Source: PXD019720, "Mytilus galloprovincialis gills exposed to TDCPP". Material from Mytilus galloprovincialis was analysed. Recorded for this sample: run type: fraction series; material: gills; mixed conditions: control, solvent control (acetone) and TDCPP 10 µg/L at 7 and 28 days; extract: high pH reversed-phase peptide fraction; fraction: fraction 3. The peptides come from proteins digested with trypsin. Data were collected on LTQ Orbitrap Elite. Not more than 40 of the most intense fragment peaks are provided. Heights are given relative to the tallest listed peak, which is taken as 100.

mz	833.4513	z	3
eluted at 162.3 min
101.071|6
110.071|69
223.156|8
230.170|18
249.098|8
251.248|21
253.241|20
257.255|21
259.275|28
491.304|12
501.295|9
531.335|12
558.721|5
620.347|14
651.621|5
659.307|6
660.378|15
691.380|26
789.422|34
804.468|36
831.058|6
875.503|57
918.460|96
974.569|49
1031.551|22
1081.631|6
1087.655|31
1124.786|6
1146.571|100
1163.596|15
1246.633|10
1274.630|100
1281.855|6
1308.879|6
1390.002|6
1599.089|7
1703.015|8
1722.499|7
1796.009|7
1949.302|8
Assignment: (tmt)-TLSEEEIDQHLVAIAEK(tmt)D - 99%
Chemical formula: C103[13C]8H182N24[15N]2O38; Theoretical neutral mass: 2497.3317 Da; Precursor error: +0.1 ppm; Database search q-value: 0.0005; Taxon: Mytilus galloprovincialis
Peak annotations:
  1146.571 b8
  1274.630 b9
  918.460 b6
  110.071 imm H
  875.503 y6
  974.569 y7
  804.468 y5
  789.422 b5
  1087.655 y8
  691.380 y4
  1031.551 b7
  230.170 whole tag
  660.378 b4
  620.347 y3
  531.335 b3
  491.304 y2
  1246.633 a9
  101.071 imm Q